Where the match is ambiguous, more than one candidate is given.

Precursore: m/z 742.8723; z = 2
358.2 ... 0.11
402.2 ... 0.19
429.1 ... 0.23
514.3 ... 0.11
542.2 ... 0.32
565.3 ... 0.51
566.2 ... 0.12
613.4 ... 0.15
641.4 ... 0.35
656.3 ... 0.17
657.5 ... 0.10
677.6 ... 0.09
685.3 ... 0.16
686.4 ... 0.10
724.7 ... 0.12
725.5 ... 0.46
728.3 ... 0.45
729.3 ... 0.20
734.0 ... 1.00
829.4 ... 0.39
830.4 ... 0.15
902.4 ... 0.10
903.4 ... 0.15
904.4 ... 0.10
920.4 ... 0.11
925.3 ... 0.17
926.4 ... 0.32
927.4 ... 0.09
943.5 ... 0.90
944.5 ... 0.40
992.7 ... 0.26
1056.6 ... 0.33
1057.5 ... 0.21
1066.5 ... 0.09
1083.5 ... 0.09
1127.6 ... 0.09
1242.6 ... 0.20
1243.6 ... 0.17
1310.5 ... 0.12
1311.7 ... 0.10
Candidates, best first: {"IEDALNTYYQVR": "firm, 99%"}
Formula: C66H101N17O22; Monoisotopic mass: 1483.7307 Da; Bonds covered: 9 of 11; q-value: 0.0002; Order not fixed by the main ion series: I1-E2, Q10-V11
Annotation: b_3 at 358.2 | y_3 at 402.2 | b_4 at 429.1 | a_5 at 514.3 | b_5 at 542.2 | y_4 at 565.3 | y_4 13C at 566.2 | b_6 at 656.3 | b_6 13C at 657.5 | y_5 at 728.3 | y_5 13C at 729.3 | precursor-H2O(2+) at 734.0 | y_6 at 829.4 | y_6 13C at 830.4 | b_8-H2O at 902.4 | b_8-NH3 at 903.4 | b_8-NH3 13C at 904.4 | b_8 at 920.4 | y_7-H2O at 925.3 | y_7-NH3 at 926.4 | y_7-NH3 13C at 927.4 | y_7 at 943.5 | y_7 13C at 944.5 | y_8 at 1056.6 | y_8 13C at 1057.5 | b_9-NH3 at 1066.5 | b_9 at 1083.5 | y_9 at 1127.6 | y_10 at 1242.6 | y_10 13C at 1243.6 | b_11 at 1310.5

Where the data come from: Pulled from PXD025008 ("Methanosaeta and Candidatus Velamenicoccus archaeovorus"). Recorded for this sample: run type: fraction series; organism: Methanosaeta and Candidatus Velamenicoccus archaeovorus (enrichment culture); material: cells; medium: methanogenic medium with limonene as carbon source; extract: 10 000 S pellet (10kS cells); fraction: gel slice 01. The protease used was trypsin. Mass spectrometer: LTQ Orbitrap Velos. Fragmentation method: CID. Fragment m/z values are accurate only to about 0.5.